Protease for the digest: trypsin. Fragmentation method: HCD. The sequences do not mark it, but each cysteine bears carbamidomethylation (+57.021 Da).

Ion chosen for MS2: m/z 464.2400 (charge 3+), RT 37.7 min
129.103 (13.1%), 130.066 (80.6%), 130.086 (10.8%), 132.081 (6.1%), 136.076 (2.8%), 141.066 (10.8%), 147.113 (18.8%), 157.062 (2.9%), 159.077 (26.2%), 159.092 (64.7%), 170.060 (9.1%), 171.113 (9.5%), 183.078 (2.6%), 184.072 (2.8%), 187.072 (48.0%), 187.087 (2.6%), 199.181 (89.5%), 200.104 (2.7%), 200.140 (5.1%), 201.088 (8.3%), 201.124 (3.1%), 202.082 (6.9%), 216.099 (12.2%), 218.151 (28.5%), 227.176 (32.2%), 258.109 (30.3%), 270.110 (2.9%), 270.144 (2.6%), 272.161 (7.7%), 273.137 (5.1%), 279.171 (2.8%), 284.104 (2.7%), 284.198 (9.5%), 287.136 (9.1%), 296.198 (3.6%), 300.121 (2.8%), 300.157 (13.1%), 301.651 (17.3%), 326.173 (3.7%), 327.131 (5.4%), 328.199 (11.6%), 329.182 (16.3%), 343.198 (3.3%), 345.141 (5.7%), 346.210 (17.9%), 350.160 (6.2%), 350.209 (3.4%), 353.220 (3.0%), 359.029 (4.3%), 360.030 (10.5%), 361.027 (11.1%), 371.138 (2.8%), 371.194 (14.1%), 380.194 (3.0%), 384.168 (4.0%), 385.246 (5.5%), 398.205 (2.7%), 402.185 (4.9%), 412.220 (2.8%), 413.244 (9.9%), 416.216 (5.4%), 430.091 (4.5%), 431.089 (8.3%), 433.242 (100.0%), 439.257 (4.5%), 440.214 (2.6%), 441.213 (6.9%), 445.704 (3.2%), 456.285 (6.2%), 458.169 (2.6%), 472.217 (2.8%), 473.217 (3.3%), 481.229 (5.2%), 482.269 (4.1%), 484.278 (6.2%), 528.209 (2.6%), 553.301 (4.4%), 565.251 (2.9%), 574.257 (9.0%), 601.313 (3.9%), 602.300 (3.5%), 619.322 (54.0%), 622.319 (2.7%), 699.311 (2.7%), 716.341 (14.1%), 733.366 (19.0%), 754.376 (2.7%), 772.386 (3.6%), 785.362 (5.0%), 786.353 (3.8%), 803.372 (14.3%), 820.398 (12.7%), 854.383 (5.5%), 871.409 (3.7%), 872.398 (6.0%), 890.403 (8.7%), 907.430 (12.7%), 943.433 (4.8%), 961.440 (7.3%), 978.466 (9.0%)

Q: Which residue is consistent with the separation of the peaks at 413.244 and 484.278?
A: Gap 71.034: alanine (A), residue mass 71.037.

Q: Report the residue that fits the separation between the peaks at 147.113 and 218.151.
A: For a gap of 71.038, the match is alanine (A), with residue mass 71.037.

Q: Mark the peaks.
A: 147.113 (y1 +K), 218.151 (y2 +A), 346.210 (y3 +Q), 433.242 (y4 +S), 619.322 (y5 +W), 733.366 (y6 +N), 820.398 (y7 +S), 907.430 (y8 +S), 978.466 (y9 +A), 227.176 (b2 +LL), 284.198 (b3 +G), 413.244 (b4 +E), 484.278 (b5 +A), 772.386 (b8 +SSN), 129.103 (y1-H2O), 130.086 (y1-NH3), 200.140 (y2-H2O), 201.124 (y2-NH3), 328.199 (y3-H2O), 329.182 (y3-NH3), 416.216 (y4-NH3), 601.313 (y5-H2O), 602.300 (y5-NH3), 301.651 (y5-NH3++), 716.341 (y6-NH3), 803.372 (y7-NH3), 402.185 (y7-NH3++), 890.403 (y8-NH3), 445.704 (y8-NH3++), 961.440 (y9-NH3), 481.229 (y9-NH3++), 574.257 (y11-NH3++), 553.301 (b6-H2O), 754.376 (b8-H2O), 199.181 (a2), 385.246 (a4), 456.285 (a5), 141.066 (internal AS-H2O), 159.077 (internal AS), 171.113 (internal LG), 183.078 (internal EA-H2O), 184.072 (internal SN-H2O), 187.072 (internal GE), 200.104 (internal QA), 201.088 (internal EA), 202.082 (internal SN), 216.099 (internal SQ), 258.109 (internal GEA), 287.136 (internal SQA), 300.157 (internal LGE), 345.141 (internal GEAS), 371.194 (internal LGEA), 473.217 (internal WSQA), 159.092 (imm(W))

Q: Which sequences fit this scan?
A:
1) LLGEASSNWSQAK | 0.99

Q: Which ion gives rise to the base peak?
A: m/z 433.242, ion y4, the last 4 residues (SQAK), charge 1+.

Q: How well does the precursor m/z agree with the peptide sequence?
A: m/z calculated: 464.2369. Resulting error: +6.7 ppm.

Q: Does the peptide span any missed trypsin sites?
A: No missed cleavages.

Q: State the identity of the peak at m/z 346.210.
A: m/z 346.210 is identified as y3, representing the last 3 residues (QAK), charge 1+.